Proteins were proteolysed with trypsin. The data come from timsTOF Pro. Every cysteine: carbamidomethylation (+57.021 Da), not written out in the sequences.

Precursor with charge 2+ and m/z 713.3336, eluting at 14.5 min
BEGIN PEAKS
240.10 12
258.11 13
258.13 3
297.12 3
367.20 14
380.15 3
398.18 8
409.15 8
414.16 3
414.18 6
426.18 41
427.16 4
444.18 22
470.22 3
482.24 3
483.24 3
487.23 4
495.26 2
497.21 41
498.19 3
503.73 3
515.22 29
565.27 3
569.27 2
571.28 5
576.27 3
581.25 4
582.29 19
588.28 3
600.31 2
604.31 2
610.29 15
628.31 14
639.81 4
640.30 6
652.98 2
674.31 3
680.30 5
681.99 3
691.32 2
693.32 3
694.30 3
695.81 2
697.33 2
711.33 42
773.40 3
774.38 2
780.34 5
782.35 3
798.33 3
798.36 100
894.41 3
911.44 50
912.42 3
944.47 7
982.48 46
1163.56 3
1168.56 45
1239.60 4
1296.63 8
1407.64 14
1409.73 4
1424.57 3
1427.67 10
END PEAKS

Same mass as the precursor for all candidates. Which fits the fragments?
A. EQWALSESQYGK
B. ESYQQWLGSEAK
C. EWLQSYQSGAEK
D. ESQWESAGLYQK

A: EQWALSESQYGK.

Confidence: 99%
What each peak is: y3 +YGK at 367.20, y4 +Q at 495.26, y5 +S at 582.29, y6 +E at 711.33, y7 +S at 798.36, y8 +L at 911.44, y9 +A at 982.48, y10 +W at 1168.56, y11 +Q at 1296.63, b2 +EQ at 258.11, b3 +W at 444.18, b4 +A at 515.22, b5 +L at 628.31, y5-NH3 at 565.27, y6-H2O at 693.32, y6-NH3 at 694.30, y7-H2O at 780.34, y8-NH3 at 894.41, y9-NH3^2 at 483.24, y10-NH3^2 at 576.27, y11-H2O^2 at 639.81, y11-NH3^2 at 640.30, b2-H2O at 240.10, b3-H2O at 426.18, b3-NH3 at 427.16, b4-H2O at 497.21, b4-NH3 at 498.19, b5-H2O at 610.29, b6-H2O at 697.33, a4 at 487.23, a5 at 600.31, internal WA at 258.13